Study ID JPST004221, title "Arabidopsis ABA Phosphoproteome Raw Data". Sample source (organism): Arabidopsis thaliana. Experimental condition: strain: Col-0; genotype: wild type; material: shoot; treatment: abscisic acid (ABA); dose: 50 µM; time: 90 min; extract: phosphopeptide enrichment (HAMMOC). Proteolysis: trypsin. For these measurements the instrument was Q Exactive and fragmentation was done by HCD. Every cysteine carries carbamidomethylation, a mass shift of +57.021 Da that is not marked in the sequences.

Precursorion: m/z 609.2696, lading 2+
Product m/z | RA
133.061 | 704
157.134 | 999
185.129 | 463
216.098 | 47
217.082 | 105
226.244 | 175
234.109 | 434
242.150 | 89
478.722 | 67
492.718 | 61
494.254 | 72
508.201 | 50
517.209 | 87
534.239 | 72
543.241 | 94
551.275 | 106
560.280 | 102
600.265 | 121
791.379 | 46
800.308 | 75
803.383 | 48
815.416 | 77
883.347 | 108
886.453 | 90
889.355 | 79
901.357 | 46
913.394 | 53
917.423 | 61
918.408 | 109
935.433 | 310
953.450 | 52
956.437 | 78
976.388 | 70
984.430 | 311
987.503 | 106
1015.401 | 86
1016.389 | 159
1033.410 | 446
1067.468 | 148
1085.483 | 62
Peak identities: 133.061 -> y1 +N, 234.109 -> y2 +T, 889.355 -> y7, 976.388 -> y8 +S, 1033.410 -> y9 +G, 517.209 -> y9^2, 185.129 -> b2 +AL, 242.150 -> b3 +G, 913.394 -> b8, 984.430 -> b9 +A, 492.718 -> b9^2, 1085.483 -> b10 +T, 543.241 -> b10^2, 216.098 -> y2-H2O, 217.082 -> y2-NH3, 791.379 -> y7-H3PO4, 935.433 -> y9-H3PO4, 1015.401 -> y9-H2O, 1016.389 -> y9-NH3, 508.201 -> y9-H2O^2, 815.416 -> b8-H3PO4, 886.453 -> b9-H3PO4, 987.503 -> b10-H3PO4, 1067.468 -> b10-H2O, 494.254 -> b10-H3PO4^2, 534.239 -> b10-H2O^2, 157.134 -> a2, 956.437 -> a9, 560.280 -> precursor-H3PO4^2, 600.265 -> precursor-H2O^2
Sequence: ALGSFRS[+79.9663]NATN (0.99)
PTMs: phosphorylation on S7
Bonds covered: 6 of 10
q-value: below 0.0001
Stretches of unproven order: A1-L2, F5-N8